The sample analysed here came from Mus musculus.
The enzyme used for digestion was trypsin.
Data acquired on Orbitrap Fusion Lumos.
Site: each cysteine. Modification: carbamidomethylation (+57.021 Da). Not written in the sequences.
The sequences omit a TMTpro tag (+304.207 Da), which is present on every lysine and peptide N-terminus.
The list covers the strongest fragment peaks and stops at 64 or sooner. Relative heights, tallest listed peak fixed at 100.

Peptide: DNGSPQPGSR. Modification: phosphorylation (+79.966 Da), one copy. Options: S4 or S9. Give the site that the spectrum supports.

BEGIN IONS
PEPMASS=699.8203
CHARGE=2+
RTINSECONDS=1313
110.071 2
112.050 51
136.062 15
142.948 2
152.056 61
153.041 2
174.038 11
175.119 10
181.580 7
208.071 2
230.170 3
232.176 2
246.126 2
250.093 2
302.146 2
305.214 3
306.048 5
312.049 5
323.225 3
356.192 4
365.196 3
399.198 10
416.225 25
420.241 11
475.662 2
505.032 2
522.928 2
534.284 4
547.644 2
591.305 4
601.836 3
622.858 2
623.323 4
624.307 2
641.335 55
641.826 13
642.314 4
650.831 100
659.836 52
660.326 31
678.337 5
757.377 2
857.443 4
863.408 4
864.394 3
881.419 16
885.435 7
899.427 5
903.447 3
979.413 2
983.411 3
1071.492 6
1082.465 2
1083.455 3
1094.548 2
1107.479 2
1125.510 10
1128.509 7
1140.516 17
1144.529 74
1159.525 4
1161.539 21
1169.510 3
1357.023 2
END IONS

Placement on S4 fits y4 at 416.225, y6 at 641.335 and b6 at 983.411; placement on S9 does not. The site is S4: DNGS[Phospho]PQPGSR.

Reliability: almost certain, 99%
Matched peaks: 175.119 y1, 302.146 y3-NH3, 305.214 whole tag, 399.198 y4-NH3, 416.225 y4, 420.241 b1, 534.284 b2, 591.305 b3, 623.323 y6-H2O, 624.307 y6-NH3, 641.335 y6, 650.831 p-H3PO4++, 660.326 b4-H3PO4, 757.377 b5-H3PO4, 881.419 y9-H3PO4, 885.435 b6-H3PO4, 983.411 b6